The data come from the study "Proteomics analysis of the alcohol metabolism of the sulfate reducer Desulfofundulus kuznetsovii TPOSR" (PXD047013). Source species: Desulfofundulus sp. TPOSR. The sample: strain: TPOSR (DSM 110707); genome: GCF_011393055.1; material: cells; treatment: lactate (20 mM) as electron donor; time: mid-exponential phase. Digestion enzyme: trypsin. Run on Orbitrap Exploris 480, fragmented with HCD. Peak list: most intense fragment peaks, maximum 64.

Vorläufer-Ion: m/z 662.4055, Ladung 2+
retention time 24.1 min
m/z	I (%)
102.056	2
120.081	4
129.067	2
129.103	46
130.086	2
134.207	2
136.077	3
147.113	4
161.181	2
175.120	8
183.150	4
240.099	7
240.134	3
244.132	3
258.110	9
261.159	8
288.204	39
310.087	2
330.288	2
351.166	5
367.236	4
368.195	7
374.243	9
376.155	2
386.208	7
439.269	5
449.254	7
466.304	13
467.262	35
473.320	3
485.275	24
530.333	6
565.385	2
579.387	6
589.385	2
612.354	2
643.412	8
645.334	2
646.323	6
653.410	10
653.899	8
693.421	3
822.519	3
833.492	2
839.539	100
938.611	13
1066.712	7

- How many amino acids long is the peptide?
  Number of residues: 12.

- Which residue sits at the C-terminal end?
  Lysine, symbol K.

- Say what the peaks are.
  147.113 y1+ | 261.159 y2+ | 374.243 y3+ | 530.333 y5+ | 643.412 y6+ | 839.539 y8+ | 938.611 y9+ | 1066.712 y10+ | 258.110 b2+ | 386.208 b3+ | 485.275 b4+ | 129.103 y1-H2O+ | 130.086 y1-NH3+ | 244.132 y2-NH3+ | 822.519 y8-NH3+ | 240.099 b2-H2O+ | 368.195 b3-H2O+ | 467.262 b4-H2O+ | 833.492 b8-H2O+ | 102.056 a1+ | 653.410 precursor-H2O++ | 653.899 precursor-NH3++ | 367.236 PVLG internal | 466.304 PVLGV internal | 579.387 PVLGVI internal

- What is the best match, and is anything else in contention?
  EQKVPVLGVINK - 99%

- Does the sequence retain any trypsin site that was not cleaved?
  Missed cleavages: 1; C-terminal to K3.

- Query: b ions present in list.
  b2, b3 and b4.